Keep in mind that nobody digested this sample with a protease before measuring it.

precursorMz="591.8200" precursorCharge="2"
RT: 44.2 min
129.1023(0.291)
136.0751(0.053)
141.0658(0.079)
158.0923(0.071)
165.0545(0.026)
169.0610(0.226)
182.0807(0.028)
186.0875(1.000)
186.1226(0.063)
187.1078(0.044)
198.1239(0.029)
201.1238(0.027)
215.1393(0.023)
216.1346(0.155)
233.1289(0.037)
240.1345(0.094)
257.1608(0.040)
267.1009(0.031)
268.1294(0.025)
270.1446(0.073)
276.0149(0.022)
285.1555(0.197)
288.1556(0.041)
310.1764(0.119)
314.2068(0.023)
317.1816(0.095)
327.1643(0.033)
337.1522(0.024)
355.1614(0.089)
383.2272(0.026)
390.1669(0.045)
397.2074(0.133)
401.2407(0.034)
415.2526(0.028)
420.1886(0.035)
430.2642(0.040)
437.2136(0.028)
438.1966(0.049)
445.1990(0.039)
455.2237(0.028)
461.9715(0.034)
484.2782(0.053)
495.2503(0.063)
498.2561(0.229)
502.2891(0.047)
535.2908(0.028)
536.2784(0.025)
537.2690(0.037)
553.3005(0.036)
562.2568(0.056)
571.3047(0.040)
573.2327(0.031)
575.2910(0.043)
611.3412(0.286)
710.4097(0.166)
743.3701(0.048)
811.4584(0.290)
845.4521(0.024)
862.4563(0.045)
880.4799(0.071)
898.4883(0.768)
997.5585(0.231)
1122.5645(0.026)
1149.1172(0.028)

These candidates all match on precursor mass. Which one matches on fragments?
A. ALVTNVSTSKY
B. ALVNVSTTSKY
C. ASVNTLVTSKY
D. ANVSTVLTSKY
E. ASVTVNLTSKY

Best fit: D
Matched b and y ions: 4 for A, 4 for B, 6 for C, 11 for D and 5 for E.

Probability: 0.99
Annotation:
- 136.0751: immonium Y
- 158.0923: a2
- 169.0610: b2-NH3
- 182.0807: y1
- 186.0875: b2
- 187.1078: internal VS
- 198.1239: internal SK-H2O
- 201.1238: internal TV
- 215.1393: internal LT
- 216.1346: internal SK
- 257.1608: a3
- 268.1294: b3-NH3
- 270.1446: internal VST-H2O
- 285.1555: b3
- 288.1556: internal VST
- 310.1764: y2
- 314.2068: internal TVL
- 317.1816: internal TSK
- 355.1614: b4-NH3
- 397.2074: y3
- 401.2407: internal STVL
- 415.2526: internal TVLT
- 430.2642: internal LTSK
- 455.2237: b5-H2O
- 498.2561: y4
- 611.3412: y5
- 710.4097: y6
- 811.4584: y7
- 880.4799: y8-H2O
- 898.4883: y8
- 997.5585: y9